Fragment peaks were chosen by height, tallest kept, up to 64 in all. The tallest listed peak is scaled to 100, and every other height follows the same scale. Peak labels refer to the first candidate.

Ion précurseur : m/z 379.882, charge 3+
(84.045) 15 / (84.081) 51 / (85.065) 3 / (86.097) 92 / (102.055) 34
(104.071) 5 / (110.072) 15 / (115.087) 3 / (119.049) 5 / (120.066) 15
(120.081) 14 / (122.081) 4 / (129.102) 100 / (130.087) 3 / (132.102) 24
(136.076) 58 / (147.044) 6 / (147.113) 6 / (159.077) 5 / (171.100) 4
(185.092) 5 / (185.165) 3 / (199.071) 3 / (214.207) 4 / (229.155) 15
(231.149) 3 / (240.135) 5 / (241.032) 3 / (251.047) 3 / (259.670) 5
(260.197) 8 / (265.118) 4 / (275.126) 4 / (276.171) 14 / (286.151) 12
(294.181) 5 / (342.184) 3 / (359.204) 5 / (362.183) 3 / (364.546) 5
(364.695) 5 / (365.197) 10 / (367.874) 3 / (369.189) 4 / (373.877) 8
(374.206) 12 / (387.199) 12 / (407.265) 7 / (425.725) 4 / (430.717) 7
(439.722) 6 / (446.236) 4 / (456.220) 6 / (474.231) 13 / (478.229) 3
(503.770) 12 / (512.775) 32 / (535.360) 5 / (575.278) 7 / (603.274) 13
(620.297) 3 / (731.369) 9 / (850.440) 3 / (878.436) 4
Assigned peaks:
y1+ +L: 132.10
y2+ +K: 260.20
y3+ +F: 407.27
y4+ +K: 535.36
b2+ +RE: 286.15
b3+ +T: 387.20
b4+ +S: 474.23
b5+ +E: 603.27
b6+ +K: 731.37
b7+ +F: 878.44
b7++: 439.72
b8++ +K: 503.77
y4-NH3++: 259.67
b3-H2O+: 369.19
b4-H2O+: 456.22
b7-H2O++: 430.72
a3+: 359.20
a4+: 446.24
a5+: 575.28
a7+: 850.44
prec-H2O+++: 373.88
prec-NH3+++: 374.21
immonium E-H2O: 84.05
immonium K-NH3: 84.08
immonium L/I: 86.10
immonium E: 102.06
immonium F: 120.08
ID: RETSEKFKL
Assignment confidence: 0.99
Formula: C50H84N14O16; Theoretical neutral mass: 1136.6190 Da; Matched intensity: 51%; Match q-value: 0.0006; Protein match: Nuclear receptor coactivator 4 (NCOA4, Q13772); Protein positions: 322-330; Species: Homo sapiens; Precursor neutral mass: 1136.624 Da; Order not shown by the fragments: R1-E2

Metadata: Sample origin: Homo sapiens. Sample conditions: strain: HAP1; material: cultured cells; extract: HLA class I immunopeptides (W6/32 immunoprecipitation). The samples were not digested with a protease. The fragmentation method was HCD, and the measurements were made on Q Exactive HF.